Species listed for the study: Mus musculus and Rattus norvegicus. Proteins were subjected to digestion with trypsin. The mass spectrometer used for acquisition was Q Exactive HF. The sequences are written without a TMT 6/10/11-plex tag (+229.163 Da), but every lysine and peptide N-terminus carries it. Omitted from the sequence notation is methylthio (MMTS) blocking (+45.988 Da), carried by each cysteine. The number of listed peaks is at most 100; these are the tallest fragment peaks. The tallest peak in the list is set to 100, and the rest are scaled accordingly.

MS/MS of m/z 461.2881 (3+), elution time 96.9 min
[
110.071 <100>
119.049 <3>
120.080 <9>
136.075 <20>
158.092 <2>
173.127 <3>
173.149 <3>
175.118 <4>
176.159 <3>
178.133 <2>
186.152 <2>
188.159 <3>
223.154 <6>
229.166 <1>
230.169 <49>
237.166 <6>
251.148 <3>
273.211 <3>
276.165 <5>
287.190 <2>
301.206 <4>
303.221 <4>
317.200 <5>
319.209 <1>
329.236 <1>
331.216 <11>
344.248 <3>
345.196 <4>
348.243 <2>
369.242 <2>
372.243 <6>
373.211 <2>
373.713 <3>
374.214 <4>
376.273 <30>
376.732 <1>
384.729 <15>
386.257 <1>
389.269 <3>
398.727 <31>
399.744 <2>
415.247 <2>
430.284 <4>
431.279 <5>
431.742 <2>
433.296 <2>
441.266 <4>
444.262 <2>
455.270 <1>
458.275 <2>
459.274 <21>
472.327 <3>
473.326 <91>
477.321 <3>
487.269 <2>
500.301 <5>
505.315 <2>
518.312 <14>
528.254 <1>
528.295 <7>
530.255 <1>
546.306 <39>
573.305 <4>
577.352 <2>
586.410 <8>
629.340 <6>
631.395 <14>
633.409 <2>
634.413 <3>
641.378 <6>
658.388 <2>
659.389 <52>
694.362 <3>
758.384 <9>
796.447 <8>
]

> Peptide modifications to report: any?
Nope.

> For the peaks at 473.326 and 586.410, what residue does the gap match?
The difference is 113.084, which corresponds to leucine or isoleucine (L/I), residue mass 113.084.

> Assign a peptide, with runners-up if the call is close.
1) TQSLHLPK	99%

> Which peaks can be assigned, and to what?
110.071  imm. H
223.154  LH-CO internal
230.169  whole tag
237.166  y2^2
251.148  LH internal
303.221  a1
331.216  b1
376.273  y1
398.727  b5^2
431.279  a2
441.266  b2-H2O
455.270  b6^2
459.274  b2
473.326  y2
518.312  a3
528.295  b3-H2O
546.306  b3
586.410  y3
631.395  a4
641.378  b4-H2O
659.389  b4
796.447  b5

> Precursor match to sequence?
The calculated m/z is 461.2904, so the error is -5.1 ppm.

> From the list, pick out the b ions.
b1, b2, b3, b4, b5 and b6.

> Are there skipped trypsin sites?
No site was missed.